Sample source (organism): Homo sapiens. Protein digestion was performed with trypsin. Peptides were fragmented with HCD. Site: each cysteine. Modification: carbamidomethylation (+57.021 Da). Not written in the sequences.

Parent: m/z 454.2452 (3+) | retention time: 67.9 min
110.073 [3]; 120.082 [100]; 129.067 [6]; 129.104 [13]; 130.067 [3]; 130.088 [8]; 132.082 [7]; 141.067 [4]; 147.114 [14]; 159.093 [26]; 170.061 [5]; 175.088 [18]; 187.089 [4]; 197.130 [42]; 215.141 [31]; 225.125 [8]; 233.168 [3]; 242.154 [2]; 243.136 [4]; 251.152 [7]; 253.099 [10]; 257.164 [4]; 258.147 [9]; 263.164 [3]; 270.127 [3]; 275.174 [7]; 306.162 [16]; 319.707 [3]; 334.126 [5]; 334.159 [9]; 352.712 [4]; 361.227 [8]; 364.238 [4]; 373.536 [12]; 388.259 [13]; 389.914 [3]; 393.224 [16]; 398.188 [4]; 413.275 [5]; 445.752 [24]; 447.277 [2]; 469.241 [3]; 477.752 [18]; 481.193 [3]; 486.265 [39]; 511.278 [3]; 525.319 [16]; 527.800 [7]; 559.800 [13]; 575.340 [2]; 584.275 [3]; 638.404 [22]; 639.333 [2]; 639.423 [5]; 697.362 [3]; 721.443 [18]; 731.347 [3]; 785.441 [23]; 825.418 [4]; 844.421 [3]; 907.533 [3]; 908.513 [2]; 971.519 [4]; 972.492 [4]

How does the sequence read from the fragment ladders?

The precursor at m/z 454.2452, charge 3+, has a neutral mass of 1359.714 Da.

y ions: C-terminus first, starting mass water plus a proton (19.018):
y1 147.114: +128.096 = K
y2 275.174: +128.060 = Q
y3 388.259: +113.085 = L/I
y4 525.319: +137.060 = H
y5 638.404: +113.085 = L/I
y6 785.441: +147.037 = M(+15.99)
y7 971.519: +186.078 = W
MH+ - last y ion: 389.20 = a gap (residues unknown)

Partial sequence: [389.20]WM[Oxidation]LHLQK. L is written for L/I.

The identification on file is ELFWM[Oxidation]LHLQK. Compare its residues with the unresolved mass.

Gap 389.20 -> ELF (389.195)
Calculated mass 1359.701 Da; observed 1359.714 Da.

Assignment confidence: 99%
Fragment assignments: 120.082 is immonium F; 486.265 is y7 2+; 215.141 is a2; 159.093 is immonium W; 785.441 is y6; 638.404 is y5; 477.752 is y7-NH3 2+; 721.443 is y6-CH4SO; 306.162 is int. FW-CO; 525.319 is y4; 393.224 is y6 2+; 147.114 is y1; 388.259 is y3; 129.104 is y1-H2O; 559.800 is y8 2+; 373.536 is y8 3+; 334.159 is int. FW; 258.147 is y2-NH3; 225.125 is b2-H2O; 130.088 is y1-NH3; 361.227 is y6-CH4SO 2+; 527.800 is y8-CH4SO 2+; 275.174 is y2; 251.152 is int. LH; 334.126 is int. WM[Oxidation]; 243.136 is b2; 257.164 is y2-H2O; 364.238 is int. LHL; 971.519 is y7; 398.188 is int. M[Oxidation]LH; 481.193 is int. FWM[Oxidation]; 263.164 is y4 2+; 511.278 is int. M[Oxidation]LHL; 110.073 is immonium H; 319.707 is y5 2+; 242.154 is int. LQ